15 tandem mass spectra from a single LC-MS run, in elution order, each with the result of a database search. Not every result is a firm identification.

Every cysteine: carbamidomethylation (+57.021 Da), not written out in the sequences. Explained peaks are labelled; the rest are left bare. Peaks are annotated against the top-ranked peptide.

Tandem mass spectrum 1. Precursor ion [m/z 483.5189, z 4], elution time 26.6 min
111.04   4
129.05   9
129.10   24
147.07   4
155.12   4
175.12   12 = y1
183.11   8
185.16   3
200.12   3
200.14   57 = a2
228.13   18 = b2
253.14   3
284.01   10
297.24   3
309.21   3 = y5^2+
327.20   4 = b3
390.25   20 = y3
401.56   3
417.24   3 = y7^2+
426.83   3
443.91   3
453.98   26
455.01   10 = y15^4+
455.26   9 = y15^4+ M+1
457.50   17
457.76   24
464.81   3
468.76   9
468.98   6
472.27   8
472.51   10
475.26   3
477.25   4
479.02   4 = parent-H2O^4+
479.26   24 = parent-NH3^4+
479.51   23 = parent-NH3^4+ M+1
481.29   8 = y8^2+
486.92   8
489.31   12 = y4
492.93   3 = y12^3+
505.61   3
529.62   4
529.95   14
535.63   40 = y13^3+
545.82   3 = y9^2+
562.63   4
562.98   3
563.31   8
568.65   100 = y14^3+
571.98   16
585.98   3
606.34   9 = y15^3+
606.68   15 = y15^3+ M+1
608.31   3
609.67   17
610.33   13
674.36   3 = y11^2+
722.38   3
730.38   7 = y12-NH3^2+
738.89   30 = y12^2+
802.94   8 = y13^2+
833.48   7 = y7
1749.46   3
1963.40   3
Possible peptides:
- NLVKEEQEKSEKVSKR	very strong

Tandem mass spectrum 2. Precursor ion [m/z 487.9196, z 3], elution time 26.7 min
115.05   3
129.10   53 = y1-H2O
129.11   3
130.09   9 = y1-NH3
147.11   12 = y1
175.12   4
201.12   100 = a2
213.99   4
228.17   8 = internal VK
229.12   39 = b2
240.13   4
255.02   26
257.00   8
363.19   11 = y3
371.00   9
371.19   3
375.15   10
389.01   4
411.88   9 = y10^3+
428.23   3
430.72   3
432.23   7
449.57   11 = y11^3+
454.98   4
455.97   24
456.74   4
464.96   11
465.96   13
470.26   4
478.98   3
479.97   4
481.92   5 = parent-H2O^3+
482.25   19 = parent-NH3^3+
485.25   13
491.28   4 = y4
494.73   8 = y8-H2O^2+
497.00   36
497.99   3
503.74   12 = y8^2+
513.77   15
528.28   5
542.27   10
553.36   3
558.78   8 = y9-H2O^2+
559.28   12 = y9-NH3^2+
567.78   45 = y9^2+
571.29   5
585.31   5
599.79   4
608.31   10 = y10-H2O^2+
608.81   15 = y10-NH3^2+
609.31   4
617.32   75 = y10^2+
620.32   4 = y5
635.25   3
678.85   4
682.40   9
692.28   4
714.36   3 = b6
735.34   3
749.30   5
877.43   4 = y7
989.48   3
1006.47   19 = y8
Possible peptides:
- N(deam)LVKEEQEKSEK	very strong

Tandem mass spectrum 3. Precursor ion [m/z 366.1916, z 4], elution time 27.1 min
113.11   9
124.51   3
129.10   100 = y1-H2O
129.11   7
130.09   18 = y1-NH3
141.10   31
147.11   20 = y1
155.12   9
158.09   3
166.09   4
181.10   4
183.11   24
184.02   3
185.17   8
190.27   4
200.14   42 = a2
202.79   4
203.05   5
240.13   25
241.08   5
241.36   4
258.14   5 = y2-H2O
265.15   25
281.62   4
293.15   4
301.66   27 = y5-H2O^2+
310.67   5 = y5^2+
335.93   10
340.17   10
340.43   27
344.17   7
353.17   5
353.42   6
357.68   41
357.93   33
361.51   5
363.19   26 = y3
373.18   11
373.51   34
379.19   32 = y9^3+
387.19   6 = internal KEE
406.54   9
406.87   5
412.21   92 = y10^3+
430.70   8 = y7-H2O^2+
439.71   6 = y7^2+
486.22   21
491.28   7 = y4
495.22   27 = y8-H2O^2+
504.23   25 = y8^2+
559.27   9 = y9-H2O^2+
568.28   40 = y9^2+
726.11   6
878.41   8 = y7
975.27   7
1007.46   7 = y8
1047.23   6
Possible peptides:
- NLVKEEQ(deam)EKSEK	very strong

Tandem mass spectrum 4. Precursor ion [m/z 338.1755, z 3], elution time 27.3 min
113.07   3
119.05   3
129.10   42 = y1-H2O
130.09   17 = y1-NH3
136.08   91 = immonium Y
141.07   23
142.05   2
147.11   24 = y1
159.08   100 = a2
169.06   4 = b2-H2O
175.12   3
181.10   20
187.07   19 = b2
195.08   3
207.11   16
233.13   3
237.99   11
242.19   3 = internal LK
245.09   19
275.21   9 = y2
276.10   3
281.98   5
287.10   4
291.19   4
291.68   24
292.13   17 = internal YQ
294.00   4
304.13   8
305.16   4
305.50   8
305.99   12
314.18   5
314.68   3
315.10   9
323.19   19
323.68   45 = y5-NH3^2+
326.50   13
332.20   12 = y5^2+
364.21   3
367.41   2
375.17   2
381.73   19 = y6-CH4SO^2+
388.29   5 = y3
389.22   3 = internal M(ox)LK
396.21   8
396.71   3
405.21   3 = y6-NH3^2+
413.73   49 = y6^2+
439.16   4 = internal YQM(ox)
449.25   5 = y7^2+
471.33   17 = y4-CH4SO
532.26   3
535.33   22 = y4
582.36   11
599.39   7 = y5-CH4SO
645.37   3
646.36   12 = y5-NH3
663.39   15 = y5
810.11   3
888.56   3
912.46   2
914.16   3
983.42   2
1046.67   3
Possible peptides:
- DAYQM(ox)LKK	very strong

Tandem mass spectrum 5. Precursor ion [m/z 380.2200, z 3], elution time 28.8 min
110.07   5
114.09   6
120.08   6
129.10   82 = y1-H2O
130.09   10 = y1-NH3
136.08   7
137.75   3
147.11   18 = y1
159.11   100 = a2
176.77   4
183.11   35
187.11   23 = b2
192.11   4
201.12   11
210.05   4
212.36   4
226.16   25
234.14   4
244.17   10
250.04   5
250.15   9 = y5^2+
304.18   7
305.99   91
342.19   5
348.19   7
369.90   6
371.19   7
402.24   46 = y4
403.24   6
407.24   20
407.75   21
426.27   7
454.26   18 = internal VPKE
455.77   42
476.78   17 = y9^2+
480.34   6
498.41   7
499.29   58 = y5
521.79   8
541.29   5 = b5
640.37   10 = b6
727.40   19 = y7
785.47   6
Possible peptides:
- SVPKEVPPGTK	very strong

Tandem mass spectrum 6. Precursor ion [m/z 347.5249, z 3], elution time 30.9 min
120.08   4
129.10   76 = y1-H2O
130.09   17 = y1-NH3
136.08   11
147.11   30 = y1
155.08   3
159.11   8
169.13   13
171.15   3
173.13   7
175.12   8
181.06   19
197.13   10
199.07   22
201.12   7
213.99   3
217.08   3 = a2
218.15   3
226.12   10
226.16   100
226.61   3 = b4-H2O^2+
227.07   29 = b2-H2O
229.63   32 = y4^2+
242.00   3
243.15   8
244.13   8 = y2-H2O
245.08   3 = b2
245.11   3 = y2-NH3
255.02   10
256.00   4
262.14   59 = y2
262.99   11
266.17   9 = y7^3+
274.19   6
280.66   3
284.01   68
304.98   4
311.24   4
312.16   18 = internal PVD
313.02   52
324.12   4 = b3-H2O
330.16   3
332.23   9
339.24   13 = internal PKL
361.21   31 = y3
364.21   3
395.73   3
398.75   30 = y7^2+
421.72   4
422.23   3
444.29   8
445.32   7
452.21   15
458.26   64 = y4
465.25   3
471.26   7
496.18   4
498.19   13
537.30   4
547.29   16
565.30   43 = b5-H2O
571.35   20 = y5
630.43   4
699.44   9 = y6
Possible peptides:
- Q(deam)DPKLPVDK	very strong

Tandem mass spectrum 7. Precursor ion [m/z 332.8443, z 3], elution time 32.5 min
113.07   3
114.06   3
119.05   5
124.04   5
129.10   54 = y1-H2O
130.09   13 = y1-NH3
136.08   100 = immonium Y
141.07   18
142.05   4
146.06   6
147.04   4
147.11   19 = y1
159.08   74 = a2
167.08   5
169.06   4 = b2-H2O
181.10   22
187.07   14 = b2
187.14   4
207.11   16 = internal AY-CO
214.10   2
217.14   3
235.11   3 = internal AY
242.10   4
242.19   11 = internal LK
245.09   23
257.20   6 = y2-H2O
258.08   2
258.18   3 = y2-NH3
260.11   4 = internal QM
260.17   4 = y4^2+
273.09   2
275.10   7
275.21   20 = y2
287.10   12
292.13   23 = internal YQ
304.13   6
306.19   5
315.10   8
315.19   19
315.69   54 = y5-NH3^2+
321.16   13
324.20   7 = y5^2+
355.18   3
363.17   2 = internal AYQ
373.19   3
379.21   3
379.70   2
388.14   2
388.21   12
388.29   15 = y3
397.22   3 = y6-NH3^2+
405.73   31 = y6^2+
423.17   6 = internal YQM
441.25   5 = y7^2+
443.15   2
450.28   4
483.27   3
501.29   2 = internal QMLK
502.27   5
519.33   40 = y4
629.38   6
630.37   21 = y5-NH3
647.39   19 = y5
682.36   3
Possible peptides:
- DAYQMLKK	very strong

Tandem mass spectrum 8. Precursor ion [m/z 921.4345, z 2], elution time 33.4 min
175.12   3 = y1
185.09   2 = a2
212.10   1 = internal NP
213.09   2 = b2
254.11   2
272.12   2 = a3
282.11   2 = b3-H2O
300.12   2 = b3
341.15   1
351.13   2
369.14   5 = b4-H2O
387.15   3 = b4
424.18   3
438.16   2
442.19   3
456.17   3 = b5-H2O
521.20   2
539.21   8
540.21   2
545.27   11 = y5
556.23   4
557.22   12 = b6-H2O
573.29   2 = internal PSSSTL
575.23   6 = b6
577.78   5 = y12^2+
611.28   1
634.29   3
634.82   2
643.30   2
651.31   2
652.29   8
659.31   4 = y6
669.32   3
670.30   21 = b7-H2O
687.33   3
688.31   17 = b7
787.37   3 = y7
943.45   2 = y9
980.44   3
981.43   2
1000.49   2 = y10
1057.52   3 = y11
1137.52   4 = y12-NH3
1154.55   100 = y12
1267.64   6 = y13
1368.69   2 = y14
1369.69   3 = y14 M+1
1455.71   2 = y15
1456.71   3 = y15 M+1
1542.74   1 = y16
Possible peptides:
- N(deam)PSSSTLPGGGVQNPSADR	very strong

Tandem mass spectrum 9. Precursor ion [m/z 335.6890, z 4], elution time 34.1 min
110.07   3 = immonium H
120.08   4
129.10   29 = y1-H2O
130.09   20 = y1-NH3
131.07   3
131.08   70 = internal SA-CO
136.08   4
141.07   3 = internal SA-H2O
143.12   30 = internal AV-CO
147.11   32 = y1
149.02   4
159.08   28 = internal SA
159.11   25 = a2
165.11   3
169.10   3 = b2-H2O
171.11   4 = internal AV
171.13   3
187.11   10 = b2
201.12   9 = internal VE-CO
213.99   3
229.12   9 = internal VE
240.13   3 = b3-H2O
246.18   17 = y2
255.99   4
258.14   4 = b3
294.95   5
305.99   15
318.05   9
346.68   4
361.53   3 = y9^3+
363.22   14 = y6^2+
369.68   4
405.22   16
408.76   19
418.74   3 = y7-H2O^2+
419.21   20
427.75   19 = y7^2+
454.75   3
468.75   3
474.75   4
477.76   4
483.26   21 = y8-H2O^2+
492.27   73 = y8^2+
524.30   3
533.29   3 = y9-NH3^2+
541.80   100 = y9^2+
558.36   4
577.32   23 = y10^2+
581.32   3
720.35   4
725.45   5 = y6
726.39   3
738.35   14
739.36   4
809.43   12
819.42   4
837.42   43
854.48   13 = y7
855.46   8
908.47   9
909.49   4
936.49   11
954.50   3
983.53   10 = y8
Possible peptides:
- VSAVEEVRSHVK	very strong

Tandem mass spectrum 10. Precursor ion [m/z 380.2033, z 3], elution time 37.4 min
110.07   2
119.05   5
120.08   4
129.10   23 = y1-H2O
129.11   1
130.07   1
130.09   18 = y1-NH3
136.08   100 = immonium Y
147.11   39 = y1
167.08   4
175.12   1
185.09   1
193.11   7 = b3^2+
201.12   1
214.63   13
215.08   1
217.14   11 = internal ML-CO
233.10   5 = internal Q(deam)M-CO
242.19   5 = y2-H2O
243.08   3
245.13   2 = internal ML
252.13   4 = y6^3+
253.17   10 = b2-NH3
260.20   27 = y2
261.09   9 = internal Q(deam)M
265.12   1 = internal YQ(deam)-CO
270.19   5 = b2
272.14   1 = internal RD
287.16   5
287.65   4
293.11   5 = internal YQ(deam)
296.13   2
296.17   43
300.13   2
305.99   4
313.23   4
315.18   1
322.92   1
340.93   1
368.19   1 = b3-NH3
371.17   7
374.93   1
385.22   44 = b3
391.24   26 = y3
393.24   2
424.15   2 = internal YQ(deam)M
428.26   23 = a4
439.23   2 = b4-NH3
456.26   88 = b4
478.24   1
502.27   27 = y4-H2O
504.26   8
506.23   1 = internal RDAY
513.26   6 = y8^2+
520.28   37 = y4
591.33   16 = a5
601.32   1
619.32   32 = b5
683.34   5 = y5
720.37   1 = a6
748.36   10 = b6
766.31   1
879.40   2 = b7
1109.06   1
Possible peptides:
- IRDAYQ(deam)MLK	very strong

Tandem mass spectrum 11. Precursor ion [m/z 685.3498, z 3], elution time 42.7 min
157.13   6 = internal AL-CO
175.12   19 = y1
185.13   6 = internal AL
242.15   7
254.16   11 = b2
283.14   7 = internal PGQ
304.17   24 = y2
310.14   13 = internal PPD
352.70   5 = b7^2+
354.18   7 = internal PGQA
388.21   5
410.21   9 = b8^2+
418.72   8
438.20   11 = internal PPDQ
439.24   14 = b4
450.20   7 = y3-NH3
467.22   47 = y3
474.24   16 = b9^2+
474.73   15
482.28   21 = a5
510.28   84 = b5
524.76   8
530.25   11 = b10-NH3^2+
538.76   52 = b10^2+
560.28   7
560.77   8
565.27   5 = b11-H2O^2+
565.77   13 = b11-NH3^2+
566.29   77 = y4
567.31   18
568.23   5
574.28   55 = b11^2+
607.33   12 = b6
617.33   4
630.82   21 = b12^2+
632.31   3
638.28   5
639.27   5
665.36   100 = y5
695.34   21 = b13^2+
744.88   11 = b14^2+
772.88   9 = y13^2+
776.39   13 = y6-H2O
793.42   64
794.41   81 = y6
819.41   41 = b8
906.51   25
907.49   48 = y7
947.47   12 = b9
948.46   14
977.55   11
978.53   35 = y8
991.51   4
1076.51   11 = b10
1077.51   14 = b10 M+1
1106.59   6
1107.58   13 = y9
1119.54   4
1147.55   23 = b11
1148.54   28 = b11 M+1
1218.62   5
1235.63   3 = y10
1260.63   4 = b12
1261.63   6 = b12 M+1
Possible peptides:
- RPGQAPPDQEALQ(deam)VVYER	very strong

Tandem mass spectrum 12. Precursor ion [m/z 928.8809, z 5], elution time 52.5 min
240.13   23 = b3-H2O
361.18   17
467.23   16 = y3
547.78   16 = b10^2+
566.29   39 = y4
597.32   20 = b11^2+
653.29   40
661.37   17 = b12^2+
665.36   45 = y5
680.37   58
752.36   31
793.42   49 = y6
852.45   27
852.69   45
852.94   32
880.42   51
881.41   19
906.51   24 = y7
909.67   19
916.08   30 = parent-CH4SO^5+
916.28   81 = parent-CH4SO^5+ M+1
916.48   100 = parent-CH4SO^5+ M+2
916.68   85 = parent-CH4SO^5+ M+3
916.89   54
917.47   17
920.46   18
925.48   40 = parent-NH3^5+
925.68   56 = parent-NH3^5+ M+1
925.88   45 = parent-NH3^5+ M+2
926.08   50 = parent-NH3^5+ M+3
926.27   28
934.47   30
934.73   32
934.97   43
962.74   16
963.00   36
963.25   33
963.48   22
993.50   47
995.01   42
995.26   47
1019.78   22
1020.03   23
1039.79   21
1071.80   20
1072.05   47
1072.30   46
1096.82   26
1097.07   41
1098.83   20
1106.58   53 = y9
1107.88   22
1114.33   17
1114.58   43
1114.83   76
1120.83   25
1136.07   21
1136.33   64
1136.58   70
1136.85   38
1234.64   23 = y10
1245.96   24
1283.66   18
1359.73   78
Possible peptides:
- VSAVEEVRSHVKVLQEM(ox)LSMYRRPGQAPPDQEALQVVYER	weak
- VSAVEEVRSHVKVLQEMLSM(ox)YRRPGQAPPDQEALQVVYER	weak
The peaks do not settle the modification site.

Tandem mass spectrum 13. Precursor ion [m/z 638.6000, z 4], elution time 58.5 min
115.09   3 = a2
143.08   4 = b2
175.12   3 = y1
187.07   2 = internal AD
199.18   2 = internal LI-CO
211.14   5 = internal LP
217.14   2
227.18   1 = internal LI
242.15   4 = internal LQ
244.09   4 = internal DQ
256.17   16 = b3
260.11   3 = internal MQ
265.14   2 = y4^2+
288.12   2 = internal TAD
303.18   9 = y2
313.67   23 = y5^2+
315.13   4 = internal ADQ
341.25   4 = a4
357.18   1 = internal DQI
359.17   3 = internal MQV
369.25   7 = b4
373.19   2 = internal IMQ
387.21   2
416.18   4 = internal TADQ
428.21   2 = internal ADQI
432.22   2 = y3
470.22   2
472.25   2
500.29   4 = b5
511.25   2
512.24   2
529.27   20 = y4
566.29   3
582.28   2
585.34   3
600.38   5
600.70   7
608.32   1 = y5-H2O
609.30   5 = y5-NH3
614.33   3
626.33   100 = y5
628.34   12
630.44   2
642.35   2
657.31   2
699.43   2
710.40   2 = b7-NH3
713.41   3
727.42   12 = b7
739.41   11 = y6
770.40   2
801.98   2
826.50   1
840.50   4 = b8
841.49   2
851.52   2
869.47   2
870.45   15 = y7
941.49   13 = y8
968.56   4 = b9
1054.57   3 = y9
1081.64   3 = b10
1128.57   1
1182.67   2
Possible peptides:
- AALIMQVLQLTADQIAMLPPEQR with an M+1 precursor	strong

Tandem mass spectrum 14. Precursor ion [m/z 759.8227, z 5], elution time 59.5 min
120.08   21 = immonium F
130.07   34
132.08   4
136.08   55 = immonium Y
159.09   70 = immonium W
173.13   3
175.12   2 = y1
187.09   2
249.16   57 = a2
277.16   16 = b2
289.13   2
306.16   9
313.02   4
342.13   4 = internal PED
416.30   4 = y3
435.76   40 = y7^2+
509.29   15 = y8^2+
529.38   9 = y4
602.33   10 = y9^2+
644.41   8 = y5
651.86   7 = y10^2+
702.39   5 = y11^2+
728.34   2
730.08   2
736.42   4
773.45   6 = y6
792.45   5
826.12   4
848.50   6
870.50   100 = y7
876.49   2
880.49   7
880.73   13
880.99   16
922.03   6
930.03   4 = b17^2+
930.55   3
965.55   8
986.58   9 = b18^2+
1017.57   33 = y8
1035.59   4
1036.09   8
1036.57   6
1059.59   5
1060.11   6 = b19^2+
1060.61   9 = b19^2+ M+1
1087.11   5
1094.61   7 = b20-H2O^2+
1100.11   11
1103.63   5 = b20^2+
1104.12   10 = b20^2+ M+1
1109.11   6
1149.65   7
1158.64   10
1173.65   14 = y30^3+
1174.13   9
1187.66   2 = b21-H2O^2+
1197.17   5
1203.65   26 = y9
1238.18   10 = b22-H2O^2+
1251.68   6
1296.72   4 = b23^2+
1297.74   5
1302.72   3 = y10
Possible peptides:
- YLGSWATGKVKGRVIEILFSWTVWFPEDIKIR	strong

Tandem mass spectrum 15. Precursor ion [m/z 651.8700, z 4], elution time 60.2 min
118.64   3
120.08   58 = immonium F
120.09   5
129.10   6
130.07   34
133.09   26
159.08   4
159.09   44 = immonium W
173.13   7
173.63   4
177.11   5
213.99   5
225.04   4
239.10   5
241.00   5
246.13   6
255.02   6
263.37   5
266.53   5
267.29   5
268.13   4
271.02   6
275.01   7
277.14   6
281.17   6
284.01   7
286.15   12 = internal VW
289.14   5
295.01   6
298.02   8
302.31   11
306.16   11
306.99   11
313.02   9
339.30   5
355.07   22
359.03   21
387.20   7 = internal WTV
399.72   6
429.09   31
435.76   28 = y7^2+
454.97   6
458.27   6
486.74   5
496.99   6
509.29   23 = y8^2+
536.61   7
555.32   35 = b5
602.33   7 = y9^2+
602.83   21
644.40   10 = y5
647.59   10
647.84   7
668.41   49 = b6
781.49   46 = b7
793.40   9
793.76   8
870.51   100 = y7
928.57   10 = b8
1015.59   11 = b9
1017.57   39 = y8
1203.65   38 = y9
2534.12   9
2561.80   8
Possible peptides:
- GRVIEILFSWTVWFPEDIKIR	strong

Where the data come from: Sampled organism(s): Homo sapiens. Protease: trypsin. Fragmented by HCD.